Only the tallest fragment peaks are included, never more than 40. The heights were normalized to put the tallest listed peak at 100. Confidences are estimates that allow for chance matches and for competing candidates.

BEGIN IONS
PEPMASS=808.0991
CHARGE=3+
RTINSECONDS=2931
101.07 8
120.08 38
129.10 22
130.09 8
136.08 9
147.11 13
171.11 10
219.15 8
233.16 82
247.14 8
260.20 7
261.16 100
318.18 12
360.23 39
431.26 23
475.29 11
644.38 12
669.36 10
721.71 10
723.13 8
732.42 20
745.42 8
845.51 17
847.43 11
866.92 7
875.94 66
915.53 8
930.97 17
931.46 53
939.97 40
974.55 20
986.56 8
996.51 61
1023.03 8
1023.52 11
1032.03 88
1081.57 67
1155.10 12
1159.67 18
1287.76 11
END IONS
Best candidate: LFVALQGC(+57.02)MDKGKELSGLGSALK
Reliability: almost certain
PTMs: carbamidomethylation on C8; Chemical formula: C106H180N28O32S2; Theoretical neutral mass: 2421.2760 Da; Mass error: -0.2 ppm; Intensity explained: 93%; Bonds covered: 15 of 22; Organism: Homo sapiens; Precursor neutral mass: 2421.275 Da; Stretches of unproven order: C8-D10, G12-K13, S16-L18, G19-A21
Identified fragments:
ion	m/z
y1	147.11
y2	260.20
y5	475.29
y8	732.42
y9	845.51
y10	974.55
y12	1159.67
y13	1287.76
y13(2+)	644.38
y16(2+)	847.43
y17(2+)	875.94
y18(2+)	939.97
y19(2+)	996.51
y20(2+)	1032.03
y21(2+)	1081.57
y22(2+)	1155.10
b2	261.16
b3	360.23
b4	431.26
y1-H2O	129.10
y1-NH3	130.09
y18-H2O(2+)	930.97
y18-NH3(2+)	931.46
y20-H2O(2+)	1023.03
y20-NH3(2+)	1023.52
a2	233.16
internal VA	171.11
internal FV-CO	219.15
internal FV	247.14
internal FVA	318.18
Imm-Q	101.07
Imm-F	120.08

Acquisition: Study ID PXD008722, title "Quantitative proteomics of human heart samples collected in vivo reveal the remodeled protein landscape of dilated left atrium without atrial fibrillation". organism=Homo sapiens. The sample: material: right atrium biopsy; clinical group: mitral valve regurgitation; fraction: 6. The peptides come from proteins digested with trypsin. MS instrument: Q Exactive | fragmentation: HCD.